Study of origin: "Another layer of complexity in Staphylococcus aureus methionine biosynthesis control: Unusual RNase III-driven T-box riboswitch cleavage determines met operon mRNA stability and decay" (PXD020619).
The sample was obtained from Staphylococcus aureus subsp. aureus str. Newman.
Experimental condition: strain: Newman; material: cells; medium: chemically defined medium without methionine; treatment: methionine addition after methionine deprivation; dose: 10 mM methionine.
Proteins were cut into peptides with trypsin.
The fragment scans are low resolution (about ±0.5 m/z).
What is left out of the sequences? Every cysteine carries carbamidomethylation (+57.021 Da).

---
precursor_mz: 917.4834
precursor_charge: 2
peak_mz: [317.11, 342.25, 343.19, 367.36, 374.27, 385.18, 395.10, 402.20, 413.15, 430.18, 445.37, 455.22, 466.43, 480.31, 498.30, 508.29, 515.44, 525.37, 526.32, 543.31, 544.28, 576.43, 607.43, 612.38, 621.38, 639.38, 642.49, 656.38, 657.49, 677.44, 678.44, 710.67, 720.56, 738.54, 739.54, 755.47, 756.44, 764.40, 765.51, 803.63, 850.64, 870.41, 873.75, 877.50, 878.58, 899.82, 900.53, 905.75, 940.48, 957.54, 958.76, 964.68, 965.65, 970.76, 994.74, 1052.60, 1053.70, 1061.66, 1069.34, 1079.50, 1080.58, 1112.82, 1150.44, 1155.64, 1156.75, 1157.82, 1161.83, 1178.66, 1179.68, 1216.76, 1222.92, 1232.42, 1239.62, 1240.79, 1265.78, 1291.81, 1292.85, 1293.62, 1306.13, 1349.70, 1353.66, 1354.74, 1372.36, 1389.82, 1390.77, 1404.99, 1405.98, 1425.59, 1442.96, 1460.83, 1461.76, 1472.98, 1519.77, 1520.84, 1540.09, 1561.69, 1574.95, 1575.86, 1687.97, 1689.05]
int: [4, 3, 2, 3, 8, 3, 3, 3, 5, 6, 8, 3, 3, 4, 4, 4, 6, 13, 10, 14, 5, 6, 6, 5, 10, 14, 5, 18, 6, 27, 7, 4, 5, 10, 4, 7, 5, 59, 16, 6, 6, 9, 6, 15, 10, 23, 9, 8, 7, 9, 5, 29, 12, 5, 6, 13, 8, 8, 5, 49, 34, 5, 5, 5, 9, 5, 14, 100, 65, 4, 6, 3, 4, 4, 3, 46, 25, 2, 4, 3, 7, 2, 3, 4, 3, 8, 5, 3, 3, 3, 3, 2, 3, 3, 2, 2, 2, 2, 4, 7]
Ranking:
#1 ISNDLIVDSISTMANIK, confident
Elemental formula: C78H136N20O28S
Theoretical neutral mass: 1832.9554 Da
Share of listed intensity explained: 71%
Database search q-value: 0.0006
Source protein: YhaN AAA domain-containing protein (NWMN_1735, A0A0H3K8Z9)
Taxon: Staphylococcus aureus
Precursor neutral mass: 1832.952 Da
Residues the ladder does not order: I1-N3
Fragment matches: y3 374.27, y4 445.37, y5 576.43, y6 677.44, y7 764.40, y8 877.50, y9 964.68, y10 1079.50, y11 1178.66, y12 1291.81, y14 1519.77, b4 430.18, b5 543.31, b6 656.38, b7 755.47, b8 870.41, b9 957.54, b13 1389.82, b14 1460.83, b15 1574.95, b16 1687.97, y10-H2O 1061.66, b4-NH3 413.15, b5-H2O 525.37, b6-NH3 639.38, b7-NH3 738.54, b9-NH3 940.48, b10-H2O 1052.60, a4 402.20, b5 iso1 544.28, b6 iso1 657.49, y6 iso1 678.44, b7-NH3 iso1 739.54, y7 iso1 765.51, y8 iso1 878.58, y9 iso1 965.65, b10-H2O iso1 1053.70, y10 iso1 1080.58, y11 iso1 1179.68, y12 iso1 1292.85, b13 iso1 1390.77, b14 iso1 1461.76, y14 iso1 1520.84, b15 iso1 1575.86